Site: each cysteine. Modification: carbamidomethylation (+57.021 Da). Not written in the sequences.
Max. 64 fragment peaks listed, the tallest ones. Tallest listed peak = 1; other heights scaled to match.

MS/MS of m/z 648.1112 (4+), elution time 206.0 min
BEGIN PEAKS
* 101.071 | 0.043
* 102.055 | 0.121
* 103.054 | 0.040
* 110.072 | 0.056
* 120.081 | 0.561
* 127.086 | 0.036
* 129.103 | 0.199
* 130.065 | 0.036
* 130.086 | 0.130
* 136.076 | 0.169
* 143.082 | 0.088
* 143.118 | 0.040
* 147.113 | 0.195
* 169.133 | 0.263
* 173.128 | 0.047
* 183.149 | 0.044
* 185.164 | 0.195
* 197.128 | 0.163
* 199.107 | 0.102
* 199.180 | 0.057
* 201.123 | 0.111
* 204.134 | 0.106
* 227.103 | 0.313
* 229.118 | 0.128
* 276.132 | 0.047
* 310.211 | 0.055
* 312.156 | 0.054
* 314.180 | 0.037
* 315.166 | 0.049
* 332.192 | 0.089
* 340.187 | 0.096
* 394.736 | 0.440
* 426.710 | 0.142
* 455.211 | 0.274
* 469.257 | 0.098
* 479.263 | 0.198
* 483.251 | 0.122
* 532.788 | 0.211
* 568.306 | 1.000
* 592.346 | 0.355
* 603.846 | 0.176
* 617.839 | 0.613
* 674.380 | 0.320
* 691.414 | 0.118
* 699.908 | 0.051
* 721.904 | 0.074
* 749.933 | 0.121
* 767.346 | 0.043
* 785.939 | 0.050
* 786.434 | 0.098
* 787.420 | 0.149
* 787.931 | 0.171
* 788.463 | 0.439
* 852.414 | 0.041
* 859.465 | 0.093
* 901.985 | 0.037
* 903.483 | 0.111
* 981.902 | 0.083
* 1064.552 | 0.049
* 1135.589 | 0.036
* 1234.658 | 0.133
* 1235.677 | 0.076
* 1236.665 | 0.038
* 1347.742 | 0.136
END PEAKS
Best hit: AGEMLGRHIVAVLPEIDPVLFQGK [near certain, 99%]
Modified residues: none
Precursor error: +0.3 ppm
Intensity explained: 80%
Bonds covered: 15 of 23
Protein match: N-acetyl-D-glucosamine kinase (NAGK, Q9UJ70)
Residues: 238-261
Protein's organism: Homo sapiens
Observed mass: 2588.416 Da
Assignments: 101.07: a2, 102.06: imm E, 110.07: imm H, 120.08: imm F, 129.10: y1-H2O, 130.09: y1-NH3, 147.11: y1, 169.13: PV-CO internal, 197.13: PV internal, 199.11: PE-CO internal, 201.12: ID-CO internal, 204.13: y2, 227.10: PE internal, 229.12: ID internal, 276.13: FQ internal, 310.21: VLP internal, 312.16: DPV internal, 314.18: y3-H2O, 315.17: y3-NH3, 332.19: y3, 340.19: LPE internal, 394.74: y7(2+), 426.71: b8(2+), 455.21: PEID internal, 479.26: y4, 483.25: b9(2+), 532.79: b10(2+), 568.31: b11(2+), 592.35: y5, 617.84: b12(2+), 674.38: b13(2+), 691.41: y6, 787.42: b15(2+), 788.46: y7, 852.41: b8, 903.48: y8, 1064.55: b10, 1135.59: b11, 1234.66: b12, 1347.74: b13

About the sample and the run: The sample was taken from Homo sapiens. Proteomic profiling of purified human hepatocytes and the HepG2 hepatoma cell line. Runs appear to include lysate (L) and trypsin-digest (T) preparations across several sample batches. The sample: method: Q Exactive, LC-MS/MS. The digesting enzyme was trypsin. Spectra were acquired by HCD fragmentation.